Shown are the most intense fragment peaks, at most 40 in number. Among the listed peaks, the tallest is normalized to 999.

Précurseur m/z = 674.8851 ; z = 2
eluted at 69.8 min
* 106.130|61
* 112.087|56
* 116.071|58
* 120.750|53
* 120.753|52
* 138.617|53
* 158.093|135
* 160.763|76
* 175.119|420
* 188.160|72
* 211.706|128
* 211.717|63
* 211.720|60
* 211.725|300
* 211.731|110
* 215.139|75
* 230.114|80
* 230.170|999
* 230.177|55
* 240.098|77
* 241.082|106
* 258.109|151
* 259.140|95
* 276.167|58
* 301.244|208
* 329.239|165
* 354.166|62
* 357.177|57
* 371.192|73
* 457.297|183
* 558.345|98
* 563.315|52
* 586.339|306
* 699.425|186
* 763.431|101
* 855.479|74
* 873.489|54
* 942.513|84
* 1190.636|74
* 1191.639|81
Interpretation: (+229.16)-VQELSSSLTR (99%)
Modifications: a TMT 6/10/11-plex tag on the N-terminus
Chemical formula: C54[13C]4H102N15[15N]O20
Calculated monoisotopic mass: 1347.7561 Da
Intensity explained: 71%
Cleavages seen: 8 of 9
Protein match: LD07342p (mip130, Q9W542)
Residues: 658-667
Residues whose order the peaks leave open: S7-L8
Fragment matches:
175.119 y1
276.167 y2
563.315 y5
763.431 y7
329.239 b1
457.297 b2
586.339 b3
699.425 b4
873.489 b6
158.093 y1-NH3
259.140 y2-NH3
855.479 b6-H2O
942.513 b7-H2O
301.244 a1
558.345 a3
215.139 internal-LT
230.114 internal-QE-CO
240.098 internal-QE-H2O
258.109 internal-QE
371.192 internal-QEL
112.087 imm. R-NH3
230.170 intact tag

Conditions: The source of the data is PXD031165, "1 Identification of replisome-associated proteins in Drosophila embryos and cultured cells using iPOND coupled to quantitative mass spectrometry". The sample was taken from Drosophila melanogaster. Sample conditions: material: whole embryos; time: 3-5 h after egg laying (post-MZT); extract: iPOND streptavidin pull-down of EdU-labelled nascent chromatin; multiplexed conditions: EdU pulse and thymidine chase replicates. Enzyme: trypsin. The fragments were produced by HCD.